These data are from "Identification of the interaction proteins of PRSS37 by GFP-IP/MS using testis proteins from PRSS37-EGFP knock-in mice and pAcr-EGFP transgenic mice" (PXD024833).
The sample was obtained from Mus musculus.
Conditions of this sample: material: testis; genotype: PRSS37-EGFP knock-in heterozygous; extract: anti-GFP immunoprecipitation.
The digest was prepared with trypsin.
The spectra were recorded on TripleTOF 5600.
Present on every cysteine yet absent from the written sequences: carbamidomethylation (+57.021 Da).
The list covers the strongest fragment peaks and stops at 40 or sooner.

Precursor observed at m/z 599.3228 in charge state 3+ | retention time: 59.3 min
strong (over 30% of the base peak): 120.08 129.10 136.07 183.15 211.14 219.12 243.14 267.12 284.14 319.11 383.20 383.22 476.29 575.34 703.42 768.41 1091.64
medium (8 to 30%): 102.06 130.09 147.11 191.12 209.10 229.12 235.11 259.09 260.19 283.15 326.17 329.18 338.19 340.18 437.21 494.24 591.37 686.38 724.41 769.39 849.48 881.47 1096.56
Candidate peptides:
1. AHVEETLAEIQVSLTR | probable
Mods: none
Formula: C77H130N22O27
Mass error: -0.6 ppm
Matched intensity: 16%
Cleavages seen: 5 of 15
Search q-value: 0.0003
Protein: Golgb1 protein (Golgb1, B2RWW2)
Taxon: Mus musculus
Measured neutral mass: 1794.947 Da
Residues whose order the peaks leave open: A1-H2, V3-E4, E5-I10, S13-R16
Peaks accounted for: 575.34 -> y5, 703.42 -> y6, 219.12 -> b4(2+), 476.29 -> y4, 437.21 -> b4, 686.38 -> y6-17, 209.10 -> b2